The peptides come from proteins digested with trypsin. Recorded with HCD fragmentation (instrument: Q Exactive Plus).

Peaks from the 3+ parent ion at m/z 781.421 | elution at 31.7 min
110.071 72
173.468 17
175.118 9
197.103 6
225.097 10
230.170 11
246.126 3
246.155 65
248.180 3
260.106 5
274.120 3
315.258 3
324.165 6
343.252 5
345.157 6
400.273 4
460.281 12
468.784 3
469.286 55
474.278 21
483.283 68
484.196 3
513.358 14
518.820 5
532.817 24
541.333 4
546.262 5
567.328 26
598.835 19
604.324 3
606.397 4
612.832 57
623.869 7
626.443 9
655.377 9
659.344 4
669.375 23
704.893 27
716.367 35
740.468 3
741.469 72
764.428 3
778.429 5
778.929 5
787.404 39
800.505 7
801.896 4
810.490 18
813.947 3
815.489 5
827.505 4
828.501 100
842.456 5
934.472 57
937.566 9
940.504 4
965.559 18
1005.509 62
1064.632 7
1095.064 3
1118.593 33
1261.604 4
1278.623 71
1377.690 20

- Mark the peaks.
  y1+ 175.12
y2+ 246.16
y5+ 546.26
y6+ 659.34
y7+ 716.37
y8+ 787.40
y9+ 934.47
y10+ 1005.51
y11+ 1118.59
y12+ 1278.62
y13+ 1377.69
b1+ 343.25
b2+ 400.27
b3+ 513.36
b4+ 626.44
b5+ 741.47
b6+ 828.50
b7+ 965.56
b7++ 483.28
b8+ 1064.63
b8++ 532.82
b9++ 612.83
b10++ 669.38
b11++ 704.89
b12++ 778.43
b13++ 813.95
b14++ 842.46
y12-NH3+ 1261.60
b6-H2O+ 810.49
b7-H2O++ 474.28
a1+ 315.26
a6+ 800.51
a7+ 937.57
SH-CO internal 197.10
SH internal 225.10
C(cam)L-CO internal 246.13
VC(cam) internal 260.11
C(cam)L internal 274.12
SHV internal 324.17
C(cam)LA internal 345.16
SHVC(cam) internal 484.20
H immonium 110.07
intact tag 230.17
b12++ M+1 778.93

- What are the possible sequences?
  (tmt)-IGLIDSHVC(cam)LAFAGLNADAR
Assignment confidence: near certain

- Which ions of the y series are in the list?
  y1, y2, y5, y6, y7, y8, y9, y10, y11, y12 and y13.

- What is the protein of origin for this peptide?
  Proteasome subunit alpha type (CTHT_0069850, G0SHF6, Chaetomium thermophilum), residues 65 to 84.